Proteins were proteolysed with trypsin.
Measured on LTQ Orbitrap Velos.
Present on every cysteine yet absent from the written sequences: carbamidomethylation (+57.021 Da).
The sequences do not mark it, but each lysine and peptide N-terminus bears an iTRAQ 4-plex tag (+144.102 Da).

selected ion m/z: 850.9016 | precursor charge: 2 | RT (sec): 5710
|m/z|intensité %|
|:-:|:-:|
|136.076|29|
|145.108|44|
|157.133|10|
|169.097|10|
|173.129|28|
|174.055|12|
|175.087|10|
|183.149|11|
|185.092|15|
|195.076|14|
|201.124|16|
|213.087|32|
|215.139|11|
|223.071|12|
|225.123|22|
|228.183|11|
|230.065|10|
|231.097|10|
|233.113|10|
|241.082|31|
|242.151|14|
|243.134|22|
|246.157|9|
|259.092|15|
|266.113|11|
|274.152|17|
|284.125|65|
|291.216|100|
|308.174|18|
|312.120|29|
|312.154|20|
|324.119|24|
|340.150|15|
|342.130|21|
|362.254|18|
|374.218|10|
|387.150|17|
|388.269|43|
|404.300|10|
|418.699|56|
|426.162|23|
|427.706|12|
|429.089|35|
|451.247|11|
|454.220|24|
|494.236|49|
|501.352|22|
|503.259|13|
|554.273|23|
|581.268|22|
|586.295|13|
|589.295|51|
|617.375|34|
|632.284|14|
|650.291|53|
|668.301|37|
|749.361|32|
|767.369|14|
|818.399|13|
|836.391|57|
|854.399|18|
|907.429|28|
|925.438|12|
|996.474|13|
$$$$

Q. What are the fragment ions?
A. whole tag (145.108); y2 (233.113); b3 (494.236); b4 (581.268); b5-H2O (650.291); b5 (668.301); b6-H2O (749.361); b6 (767.369); b7-H2O (836.391); b7 (854.399); b8-H2O (907.429); b8 (925.438); b9 (996.474)

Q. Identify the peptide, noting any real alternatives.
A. FSDSSVSAAIEETVD
Chance of being right: 99%
Other candidates: n/a